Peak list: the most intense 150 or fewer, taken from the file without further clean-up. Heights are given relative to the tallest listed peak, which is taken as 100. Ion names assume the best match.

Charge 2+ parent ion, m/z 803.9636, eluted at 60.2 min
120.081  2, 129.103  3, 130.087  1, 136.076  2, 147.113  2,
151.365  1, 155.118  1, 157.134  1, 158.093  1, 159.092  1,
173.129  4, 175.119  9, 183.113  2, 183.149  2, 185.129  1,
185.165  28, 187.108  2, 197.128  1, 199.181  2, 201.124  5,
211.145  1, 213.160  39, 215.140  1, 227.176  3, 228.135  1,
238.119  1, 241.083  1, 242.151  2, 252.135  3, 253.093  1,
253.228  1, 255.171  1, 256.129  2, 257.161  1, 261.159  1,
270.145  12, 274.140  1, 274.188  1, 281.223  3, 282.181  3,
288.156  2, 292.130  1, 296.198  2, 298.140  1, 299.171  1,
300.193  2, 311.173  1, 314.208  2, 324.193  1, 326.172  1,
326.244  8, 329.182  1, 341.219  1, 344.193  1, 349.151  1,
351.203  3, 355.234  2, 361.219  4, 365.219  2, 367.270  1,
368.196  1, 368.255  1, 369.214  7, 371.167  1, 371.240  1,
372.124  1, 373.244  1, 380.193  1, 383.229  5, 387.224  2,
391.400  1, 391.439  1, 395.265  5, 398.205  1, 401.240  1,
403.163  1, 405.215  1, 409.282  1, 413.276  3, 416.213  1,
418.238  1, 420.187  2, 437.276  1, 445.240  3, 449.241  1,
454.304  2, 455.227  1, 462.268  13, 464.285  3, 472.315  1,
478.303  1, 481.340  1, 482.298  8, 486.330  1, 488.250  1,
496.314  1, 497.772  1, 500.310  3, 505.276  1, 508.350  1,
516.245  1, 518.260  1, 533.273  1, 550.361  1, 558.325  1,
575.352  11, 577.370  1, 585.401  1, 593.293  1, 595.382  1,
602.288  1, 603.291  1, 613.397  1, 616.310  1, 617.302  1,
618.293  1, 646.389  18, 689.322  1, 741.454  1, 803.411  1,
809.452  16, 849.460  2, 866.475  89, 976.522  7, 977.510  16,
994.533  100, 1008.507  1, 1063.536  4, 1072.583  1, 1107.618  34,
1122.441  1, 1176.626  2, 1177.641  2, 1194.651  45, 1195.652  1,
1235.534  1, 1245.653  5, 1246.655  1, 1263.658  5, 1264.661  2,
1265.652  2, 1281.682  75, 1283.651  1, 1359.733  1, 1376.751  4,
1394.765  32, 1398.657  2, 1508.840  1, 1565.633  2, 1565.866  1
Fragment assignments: y(1) = 175.119; y(2) = 274.188; y(3) = 361.219; y(4) = 462.268; y(5) = 575.352; y(6) = 646.389; y(7) = 809.452; y(8) = 866.475; y(9) = 994.533; y(9)++ = 497.772; y(10) = 1107.618; y(11) = 1194.651; y(12) = 1281.682; y(13) = 1394.765; b(2) = 213.160; b(3) = 326.244; b(4) = 413.276; b(5) = 500.310; b(6) = 613.397; b(7) = 741.454; y(1)-NH3 = 158.093; y(2)-NH3 = 257.161; y(3)-NH3 = 344.193; y(4)-NH3 = 445.240; y(5)-NH3 = 558.325; y(9)-H2O = 976.522; y(9)-NH3 = 977.510; y(13)-H2O = 1376.751; b(4)-H2O = 395.265; b(5)-H2O = 482.298; b(6)-H2O = 595.382; a(2) = 185.165; a(5) = 472.315; a(6) = 585.401; internal AI-CO = 157.134; internal LS-CO = 173.129; internal LS-H2O = 183.113; internal AI = 185.129; internal SV = 187.108; internal IT-H2O = 197.128; internal LL-CO = 199.181; internal LS = 201.124; internal IT = 215.140; internal LL = 227.176; internal IQ = 242.151; internal LSS-H2O = 270.145; internal LSS = 288.156; internal GYA = 292.130; internal LLS-H2O = 296.198; internal IQG = 299.171; internal SIQ-H2O = 311.173; internal LLS = 314.208; internal SIQ = 329.182; internal QGY = 349.151; internal LLSS = 401.240; internal GYAI = 405.215; internal SSIQ = 416.213; internal QGYA = 420.187; internal YAIT = 449.241; Imm-Y = 136.076; y(11) 13C = 1195.652
Proposed sequence: VLLSSIQGYAITSVR
Estimated confidence: almost certain, 99%
Modified residues: none; Chemical formula: C72H123N19O22; Calculated monoisotopic mass: 1605.9090 Da; Precursor mass error: +2.3 ppm; Intensity explained: 84%; Bonds covered: 13 of 14; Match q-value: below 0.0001; Protein: DNA-directed RNA polymerase subunit alpha (rpoA, A0A0B7GX48); Stretches of unproven order: V1-L2

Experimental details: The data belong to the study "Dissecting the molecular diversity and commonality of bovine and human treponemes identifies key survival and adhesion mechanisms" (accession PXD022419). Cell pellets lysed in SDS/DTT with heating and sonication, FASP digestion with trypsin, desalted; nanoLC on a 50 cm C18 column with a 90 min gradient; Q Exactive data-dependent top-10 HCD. Experimental condition: organism: Treponema phagedenis; material: cell pellet. The protease here was trypsin. The experiment used Q Exactive as its mass spectrometer.